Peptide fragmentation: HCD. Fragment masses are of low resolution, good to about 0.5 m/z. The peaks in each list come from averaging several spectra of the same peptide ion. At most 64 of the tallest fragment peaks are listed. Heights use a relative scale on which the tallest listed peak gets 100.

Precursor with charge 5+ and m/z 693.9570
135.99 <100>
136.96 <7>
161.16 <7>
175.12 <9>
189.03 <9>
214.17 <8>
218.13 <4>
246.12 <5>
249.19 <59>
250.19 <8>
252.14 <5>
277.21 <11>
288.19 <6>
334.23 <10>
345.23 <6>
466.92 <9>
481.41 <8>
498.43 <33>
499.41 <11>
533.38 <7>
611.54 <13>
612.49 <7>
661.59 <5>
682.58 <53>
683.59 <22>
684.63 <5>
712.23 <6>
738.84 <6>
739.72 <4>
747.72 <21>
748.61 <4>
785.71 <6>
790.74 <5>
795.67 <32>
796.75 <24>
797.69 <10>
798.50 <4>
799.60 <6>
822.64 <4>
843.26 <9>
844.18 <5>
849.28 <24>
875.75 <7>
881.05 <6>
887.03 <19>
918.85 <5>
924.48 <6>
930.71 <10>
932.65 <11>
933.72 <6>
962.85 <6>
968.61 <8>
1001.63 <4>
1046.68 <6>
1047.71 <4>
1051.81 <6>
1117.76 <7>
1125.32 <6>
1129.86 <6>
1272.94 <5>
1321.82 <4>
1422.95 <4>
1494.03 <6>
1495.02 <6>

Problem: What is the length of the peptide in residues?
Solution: It has 31 residues.

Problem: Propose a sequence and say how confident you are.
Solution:
1) YLGMVNMIGTHFEENHVATGFANHLAIPILR (firm)

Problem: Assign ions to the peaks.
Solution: 135.99 immonium Y, 175.12 y1, 249.19 a2, 277.21 b2, 288.19 y2, 334.23 b3, 466.92 y8 2+, 481.41 y4-NH3, 498.43 y4, 499.41 y4 iso1, 611.54 y5, 612.49 y5 iso1, 661.59 y12 2+, 682.58 y6, 683.59 y6 iso1, 712.23 y13 2+, 747.72 y14 2+ or b13 2+, 795.67 y7, 932.65 y8, 933.72 y8 iso1, 1046.68 y9, 1047.71 y9 iso1, 1051.81 y19 2+, 1117.76 y10, 1125.32 y20 2+, 1272.94 y23 2+, 1321.82 y12, 1422.95 y13, 1494.03 y14, 1495.02 y14 iso1

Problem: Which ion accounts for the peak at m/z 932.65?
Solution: m/z 932.65, ion y8, the last 8 residues (HLAIPILR), charge 1+.

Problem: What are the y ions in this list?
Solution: y1, y2, y4, y5, y6, y7, y8, y9, y10, y12, y13, y14, y19, y20 and y23.